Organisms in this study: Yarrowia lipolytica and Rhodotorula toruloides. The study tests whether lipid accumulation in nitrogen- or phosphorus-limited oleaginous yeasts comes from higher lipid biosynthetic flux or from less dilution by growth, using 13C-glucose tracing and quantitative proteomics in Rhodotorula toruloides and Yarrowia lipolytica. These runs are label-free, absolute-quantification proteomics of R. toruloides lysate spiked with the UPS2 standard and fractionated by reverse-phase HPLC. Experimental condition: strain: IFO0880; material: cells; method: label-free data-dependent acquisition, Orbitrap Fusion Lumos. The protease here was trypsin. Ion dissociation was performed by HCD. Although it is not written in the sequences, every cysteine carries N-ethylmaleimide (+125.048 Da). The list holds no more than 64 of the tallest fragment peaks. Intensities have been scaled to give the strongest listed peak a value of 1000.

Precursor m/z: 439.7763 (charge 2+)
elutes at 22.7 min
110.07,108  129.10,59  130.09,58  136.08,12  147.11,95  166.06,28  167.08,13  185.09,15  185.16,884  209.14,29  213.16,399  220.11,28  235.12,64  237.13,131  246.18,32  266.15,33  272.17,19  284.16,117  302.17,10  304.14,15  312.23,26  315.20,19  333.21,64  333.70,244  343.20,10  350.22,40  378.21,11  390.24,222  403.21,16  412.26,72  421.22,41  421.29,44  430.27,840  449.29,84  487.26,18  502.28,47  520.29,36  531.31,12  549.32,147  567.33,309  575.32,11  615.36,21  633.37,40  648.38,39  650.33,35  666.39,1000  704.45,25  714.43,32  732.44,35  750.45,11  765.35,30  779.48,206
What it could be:
  VIVHPSVK: 0.99
Mods: none | Theoretical neutral mass: 877.5385 Da | Share of listed intensity explained: 94% | Bonds covered: 7 of 7 | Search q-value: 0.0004 | Precursor neutral mass: 877.538 Da | Order taken from the database: none
What each peak is: {"110.07": "imm. H", "129.10": "y1-H2O", "130.09": "y1-NH3", "147.11": "y1", "167.08": "PS-H2O internal", "185.09": "PS internal", "185.16": "a2", "209.14": "VH-CO internal", "213.16": "b2", "235.12": "HP internal", "237.13": "VH internal", "246.18": "y2", "284.16": "y5++", "312.23": "b3", "315.20": "y3-H2O", "333.21": "y3", "333.70": "y6++", "350.22": "IVH internal", "390.24": "y7++", "412.26": "y4-H2O", "421.22": "VHPS internal", "421.29": "a4", "430.27": "y4", "449.29": "b4", "549.32": "y5-H2O", "567.33": "y5", "615.36": "b6-H2O", "633.37": "b6", "648.38": "y6-H2O", "666.39": "y6", "704.45": "a7", "714.43": "b7-H2O", "732.44": "b7", "779.48": "y7"}